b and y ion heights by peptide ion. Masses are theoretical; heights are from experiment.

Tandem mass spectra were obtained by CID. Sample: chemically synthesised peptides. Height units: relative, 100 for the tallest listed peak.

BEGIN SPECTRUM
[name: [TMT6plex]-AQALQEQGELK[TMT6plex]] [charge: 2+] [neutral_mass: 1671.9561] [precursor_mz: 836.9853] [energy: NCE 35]
mass, rel. int. [%], ion
301.207, 29, b1+
376.276, 66, y1+
402.245, 1, y5++
429.266, 55, b2+
466.766, 1, y6++
489.360, 73, y2+
500.303, 63, b3+
530.795, 2, y7++
587.337, 3, y8++
613.387, 73, b4+
618.402, 18, y3+
622.856, 2, y9++
675.424, 70, y4+
686.885, 2, y10++
741.446, 64, b5+
803.482, 63, y5+
870.488, 73, b6+
932.525, 63, y6+
998.547, 52, b7+
1055.568, 11, b8+
1060.584, 75, y7+
1173.668, 63, y8+
1184.611, 100, b9+
1244.705, 66, y9+
1297.695, 65, b10+
1372.763, 30, y10+
END SPECTRUM

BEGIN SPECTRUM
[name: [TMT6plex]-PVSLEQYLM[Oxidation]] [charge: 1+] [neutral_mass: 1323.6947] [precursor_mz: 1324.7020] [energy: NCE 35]
mass, rel. int. [%], ion
426.291, 6, b2+
513.323, 6, b3+
626.407, 10, b4+
755.450, 30, b5+
883.509, 46, b6+
1046.572, 80, b7+
1159.656, 100, b8+
END SPECTRUM

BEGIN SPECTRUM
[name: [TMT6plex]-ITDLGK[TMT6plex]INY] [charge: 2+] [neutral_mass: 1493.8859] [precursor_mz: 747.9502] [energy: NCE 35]
mass, rel. int. [%], ion
343.254, 17, b1+
444.302, 7, b2+
543.850, 37, b6++
559.329, 100, b3+
600.392, 32, b7++
657.413, 46, b8++
672.413, 12, b4+
729.434, 4, b5+
766.466, 4, y4+
823.488, 21, y5+
936.572, 94, y6+
1051.599, 14, y7+
1086.692, 2, b6+
1152.646, 41, y8+
1199.776, 1, b7+
END SPECTRUM

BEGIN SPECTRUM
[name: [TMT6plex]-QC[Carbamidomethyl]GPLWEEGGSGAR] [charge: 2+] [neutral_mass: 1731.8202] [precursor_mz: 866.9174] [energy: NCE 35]
mass, rel. int. [%], ion
303.178, 4, y3+
358.229, 53, b1+
390.210, 4, y4+
447.231, 6, y5+
474.712, 1, y9++
504.252, 100, y6+
518.259, 51, b2+
531.254, 1, y10++
575.281, 37, b3+
579.781, 1, y11++
633.295, 86, y7+
672.334, 9, b4+
688.307, 3, y13++
762.338, 48, y8+
785.418, 90, b5+
948.417, 52, y9+
971.497, 58, b6+
1061.501, 6, y10+
1100.540, 95, b7+
1158.554, 57, y11+
1215.575, 78, y12+
1229.582, 91, b8+
1286.604, 13, b9+
1343.625, 12, b10+
1375.606, 99, y13+
1430.657, 11, b11+
1487.679, 13, b12+
1558.716, 27, b13+
END SPECTRUM

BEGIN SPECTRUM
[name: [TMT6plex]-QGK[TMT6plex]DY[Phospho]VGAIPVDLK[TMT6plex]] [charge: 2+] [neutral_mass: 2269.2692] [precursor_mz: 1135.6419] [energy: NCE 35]
mass, rel. int. [%], ion
358.229, 1, b1+
376.276, 9, y1+
489.360, 59, y2+
604.387, 11, y3+
643.831, 3, b7++
679.349, 3, b8++
703.455, 2, y4+
735.892, 5, b9++
772.508, 7, b3+
784.418, 3, b10++
800.508, 100, y5+
833.952, 1, b11++
887.535, 36, b4+
891.466, 5, b12++
913.592, 11, y6+
928.520, 1, y12++
948.008, 8, b13++
957.031, 9, y13++
984.629, 4, y7+
1041.651, 35, y8+
1140.719, 1, y9+
1229.633, 11, b6+
1286.655, 6, b7+
1357.692, 17, b8+
1383.749, 16, y10+
1470.776, 69, b9+
1498.776, 2, y11+
1666.897, 7, b11+
1781.924, 30, b12+
1895.008, 5, b13+
1913.055, 1, y13+
END SPECTRUM

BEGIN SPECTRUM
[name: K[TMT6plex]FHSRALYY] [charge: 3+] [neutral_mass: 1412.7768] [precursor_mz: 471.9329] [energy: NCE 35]
mass, rel. int. [%], ion
182.081, 12, y1+
321.700, 13, b3++
345.145, 9, y2+
365.216, 3, b4++
443.266, 3, b5++
455.233, 19, y7++
458.229, 2, y3+
478.785, 2, b6++
505.334, 15, b2+
535.327, 47, b7++
616.859, 100, b8++
685.367, 1, y5+
772.399, 11, y6+
909.458, 1, y7+
END SPECTRUM

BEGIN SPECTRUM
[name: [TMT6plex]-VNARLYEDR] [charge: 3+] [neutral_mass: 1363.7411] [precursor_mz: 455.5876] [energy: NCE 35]
mass, rel. int. [%], ion
175.119, 19, y1+
290.146, 23, y2+
291.630, 3, y4++
329.239, 2, b1+
335.714, 11, b4++
392.256, 2, b5++
419.188, 4, y3+
443.282, 5, b2+
473.787, 5, b6++
514.319, 3, b3+
518.762, 2, y8++
538.309, 46, b7++
582.252, 8, y4+
595.822, 100, b8++
695.336, 7, y5+
END SPECTRUM

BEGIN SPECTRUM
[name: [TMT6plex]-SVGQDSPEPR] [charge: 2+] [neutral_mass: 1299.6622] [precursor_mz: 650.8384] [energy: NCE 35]
mass, rel. int. [%], ion
272.172, 32, y2+
317.202, 4, b1+
416.271, 3, b2+
473.292, 1, b3+
498.267, 4, y4+
585.299, 93, y5+
601.351, 3, b4+
716.378, 100, b5+
803.410, 8, b6+
885.406, 5, y8+
984.474, 4, y9+
1029.505, 45, b8+
1126.558, 1, b9+
END SPECTRUM

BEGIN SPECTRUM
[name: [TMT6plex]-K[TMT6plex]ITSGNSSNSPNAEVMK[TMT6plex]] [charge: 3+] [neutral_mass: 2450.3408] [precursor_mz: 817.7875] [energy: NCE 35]
mass, rel. int. [%], ion
350.760, 3, b2++
376.276, 20, y1+
401.284, 1, b3++
444.800, 6, b4++
460.757, 2, y6++
473.310, 3, b5++
507.316, 31, y2+
509.284, 12, y7++
530.332, 10, b6++
552.800, 3, y8++
573.848, 10, b7++
587.428, 6, b1+
606.385, 32, y3+
609.821, 3, y9++
617.364, 16, b8++
653.337, 1, y10++
674.385, 50, b9++
696.853, 6, y11++
700.512, 11, b2+
717.901, 100, b10++
735.427, 21, y4+
753.875, 7, y12++
766.428, 6, b11++
782.385, 14, y13++
801.560, 10, b3+
806.464, 40, y5+
823.449, 8, b12++
858.968, 28, b13++
876.425, 6, y15++
888.592, 4, b4+
920.507, 12, y6+
923.489, 43, b14++
932.967, 3, y16++
945.613, 2, b5+
973.023, 20, b15++
1017.560, 51, y7+
1038.543, 8, b16++
1059.656, 5, b6+
1104.592, 11, y8+
1146.688, 8, b7+
1218.635, 5, y9+
1233.720, 7, b8+
1305.667, 2, y10+
1347.763, 8, b9+
1434.795, 10, b10+
END SPECTRUM

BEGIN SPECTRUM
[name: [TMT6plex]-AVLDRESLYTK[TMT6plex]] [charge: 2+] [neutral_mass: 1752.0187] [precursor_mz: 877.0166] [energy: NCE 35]
mass, rel. int. [%], ion
301.207, 7, b1+
376.276, 26, y1+
400.276, 12, b2+
477.323, 15, y2+
485.276, 2, y6++
500.785, 3, b7++
513.360, 8, b3+
563.327, 100, y7++
620.840, 6, y8++
628.387, 73, b4+
638.859, 3, b9++
640.387, 17, y3+
677.382, 4, y9++
689.382, 5, b10++
726.917, 4, y10++
753.471, 7, y4+
784.488, 7, b5+
840.503, 24, y5+
913.530, 8, b6+
969.545, 15, y6+
1000.562, 4, b7+
1113.646, 11, b8+
1125.646, 57, y7+
1240.673, 5, y8+
1276.710, 11, b9+
1353.758, 6, y9+
1377.758, 8, b10+
1452.826, 5, y10+
END SPECTRUM